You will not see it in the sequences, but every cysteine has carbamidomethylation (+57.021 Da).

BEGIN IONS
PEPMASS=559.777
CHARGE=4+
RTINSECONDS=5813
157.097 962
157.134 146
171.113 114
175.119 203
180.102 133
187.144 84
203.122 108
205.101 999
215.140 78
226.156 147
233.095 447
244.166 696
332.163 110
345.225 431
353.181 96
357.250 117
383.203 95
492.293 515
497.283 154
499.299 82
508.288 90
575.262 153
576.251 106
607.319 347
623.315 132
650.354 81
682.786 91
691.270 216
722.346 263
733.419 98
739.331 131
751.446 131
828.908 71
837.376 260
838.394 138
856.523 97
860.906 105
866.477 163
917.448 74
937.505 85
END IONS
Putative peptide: TMVALM[+15.9949]ENHQQADGSIHIPK
Conf.: high, 90%
Next best: none in contention
Molecular formula: C94H154N28O31S2 | Theoretical neutral mass: 2235.0776 Da | Bond coverage: 9 of 19 | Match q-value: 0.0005 | Source protein: Serine--tRNA ligase (serS, P56458) | Precursor neutral mass: 2235.079 Da
Annotated peaks: {"205.101": "a2", "244.166": "y2", "233.095": "b2", "866.477": "y8", "226.156": "y2-H2O", "751.446": "y7", "357.250": "y3", "332.163": "b3", "860.906": "y15++", "937.505": "y9", "917.448": "y16++", "828.908": "y15-CH4SO++"}
Likely co-fragmented peptide: KGNM[+15.9949]EDM[+15.9949]DDDFGLR/3 at m/z 558.90, with y1 175.119, y3 345.225, y4 492.293, y5 607.319, b6 691.270, y6 722.346, y7 837.376

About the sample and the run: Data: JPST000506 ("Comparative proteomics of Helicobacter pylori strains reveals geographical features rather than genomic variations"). Experimental condition: organism: Helicobacter pylori. Digest: trypsin.